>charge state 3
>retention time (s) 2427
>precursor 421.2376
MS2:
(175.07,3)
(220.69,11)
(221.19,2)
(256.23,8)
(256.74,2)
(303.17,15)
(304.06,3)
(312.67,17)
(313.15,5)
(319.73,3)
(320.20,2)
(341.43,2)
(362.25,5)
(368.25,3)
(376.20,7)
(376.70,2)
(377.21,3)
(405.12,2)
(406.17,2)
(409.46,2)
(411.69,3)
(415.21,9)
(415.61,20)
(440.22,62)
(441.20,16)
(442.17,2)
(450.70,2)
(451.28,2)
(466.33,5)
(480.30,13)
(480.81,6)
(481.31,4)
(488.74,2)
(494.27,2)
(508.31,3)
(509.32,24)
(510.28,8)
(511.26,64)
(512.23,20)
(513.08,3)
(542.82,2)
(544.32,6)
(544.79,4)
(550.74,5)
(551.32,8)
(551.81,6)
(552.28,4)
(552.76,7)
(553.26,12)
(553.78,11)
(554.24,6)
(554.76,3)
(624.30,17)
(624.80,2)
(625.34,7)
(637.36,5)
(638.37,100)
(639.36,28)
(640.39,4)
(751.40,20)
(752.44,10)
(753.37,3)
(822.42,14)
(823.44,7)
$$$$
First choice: (tmtpro)-GFELAHQR
Chance of being right: 0.99
Mods: a TMTpro tag on the N-terminus
Molecular formula: C50[13C]7H89N15[15N]2O15
Theoretical neutral mass: 1260.6900 Da
Explained intensity: 76%
Backbone bonds with an ion: 7 of 7
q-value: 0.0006
Source protein: Glutathione hydrolase (LOC700936, A0A5F7ZVA7)
Ion assignments: 175.07 = y1, 220.69 = y3^2, 256.23 = y4^2, 303.17 = y2, 312.67 = y5^2, 362.25 = b1, 376.20 = b4^2, 411.69 = b5^2, 415.61 = p-18^3, 440.22 = y3, 441.20 = y3 13C, 450.70 = y7^2, 480.30 = b6^2, 509.32 = b2, 510.28 = b2 13C, 511.26 = y4, 512.23 = y4 13C, 544.32 = b7^2, 624.30 = y5, 638.37 = b3, 639.36 = b3 13C, 751.40 = b4, 752.44 = b4 13C, 822.42 = b5, 823.44 = b5 13C

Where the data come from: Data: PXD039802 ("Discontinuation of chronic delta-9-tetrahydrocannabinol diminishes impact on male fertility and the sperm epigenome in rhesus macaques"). The analysed material came from Macaca mulatta. Adult male rhesus macaques consumed daily THC edibles with stepwise dose increases, then stopped THC; each animal served as its own control. Seminal fluid was sampled before THC, at moderate and heavy THC doses, and after discontinuation, and compared by TMT quantitative proteomics. Experimental condition: run type: fraction series; material: seminal fluid; mixed conditions: pre-THC, moderate THC, heavy THC and post-discontinuation samples plus pooled reference. Digest: trypsin. The mass spectrometer used for acquisition was Orbitrap Fusion. MS2 resolution: low (0.5 m/z tolerance).